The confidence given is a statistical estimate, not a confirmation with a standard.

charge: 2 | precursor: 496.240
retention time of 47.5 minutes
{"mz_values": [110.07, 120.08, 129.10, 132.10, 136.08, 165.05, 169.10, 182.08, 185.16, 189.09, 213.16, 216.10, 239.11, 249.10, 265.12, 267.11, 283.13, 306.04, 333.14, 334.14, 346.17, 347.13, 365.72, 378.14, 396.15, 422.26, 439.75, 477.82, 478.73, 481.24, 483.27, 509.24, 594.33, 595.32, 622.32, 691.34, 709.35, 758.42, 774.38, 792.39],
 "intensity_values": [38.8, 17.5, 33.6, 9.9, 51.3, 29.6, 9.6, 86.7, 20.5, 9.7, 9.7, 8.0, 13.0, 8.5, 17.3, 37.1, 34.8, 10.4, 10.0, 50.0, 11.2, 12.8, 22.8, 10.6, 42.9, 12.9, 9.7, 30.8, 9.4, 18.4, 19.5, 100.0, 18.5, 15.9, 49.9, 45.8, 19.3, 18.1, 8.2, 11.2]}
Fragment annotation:
182.08  y1 +Y
283.13  y2 +T
267.11  b2 +HE
396.15  b3 +E
509.24  b4 +I
622.32  b5 +I
709.35  b6 +S
265.12  y2-H2O
249.10  b2-H2O
378.14  b3-H2O
691.34  b6-H2O
346.17  b6-H2O^2+
792.39  b7-H2O
239.11  a2
481.24  a4
594.33  a5
189.09  int(ST)
110.07  imm(H)
136.08  imm(Y)
Proposed sequence: HEEIISTY
Certainty: secure, 99%
Elemental formula: C44H66N10O16
Monoisotopic mass: 990.4658 Da
Explained intensity: 63%
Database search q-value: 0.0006
Species: Homo sapiens
Order not fixed by the main ion series: H1-E2

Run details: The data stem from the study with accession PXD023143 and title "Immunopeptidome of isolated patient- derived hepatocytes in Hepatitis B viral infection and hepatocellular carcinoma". Biological source: Homo sapiens. The sample: extract: HLA-I bound peptides (immunoprecipitation). The peptides were measured without protease digestion. Data were collected with HCD fragmentation on Orbitrap Fusion Lumos.